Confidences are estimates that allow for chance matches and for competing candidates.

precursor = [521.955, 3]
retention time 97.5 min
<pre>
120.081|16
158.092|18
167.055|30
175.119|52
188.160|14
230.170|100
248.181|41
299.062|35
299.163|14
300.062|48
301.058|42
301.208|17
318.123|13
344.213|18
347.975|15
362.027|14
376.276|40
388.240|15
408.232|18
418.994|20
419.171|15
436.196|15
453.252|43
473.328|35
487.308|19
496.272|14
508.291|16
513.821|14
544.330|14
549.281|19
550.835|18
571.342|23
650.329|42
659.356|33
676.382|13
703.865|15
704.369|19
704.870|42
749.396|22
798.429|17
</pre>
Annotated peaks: 230.17 is intact tag | 175.12 is y1 | 453.25 is y7(2+) | 650.33 is y5 | 659.36 is b5 | 749.40 is y6 | 549.28 is y4 | 487.31 is b3 | 158.09 is y1-NH3 | 408.23 is b6(2+) | 798.43 is b6-NH3 | 301.21 is b1 | 508.29 is b8(2+) | 436.20 is y3 | 388.24 is b2 | 419.17 is y3-NH3 | 544.33 is b4 | 318.12 is y2-NH3
Suggested sequence: [+229.1629]-ASVGDRVTITC[+57.0215]R - firm, 99%
Modifications: a TMT 6/10/11-plex tag on the N-terminus and carbamidomethylation on C11 | Calculated mass: 1562.8402 Da | Bonds covered: 10 of 11 | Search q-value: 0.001 | Precursor neutral mass: 1562.843 Da | Specificity: one end was not made by the enzyme | Stretches of unproven order: T10-C11

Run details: Material from Homo sapiens was analysed. The sample: material: lung tissue; clinical group: never-smoker lung adenocarcinoma without EGFR or ALK alteration; extract: tryptic peptides, high-pH reversed-phase fraction, global proteome; fraction: 11. Protein cleavage by trypsin. Fragmentation: HCD; instrument: Q Exactive.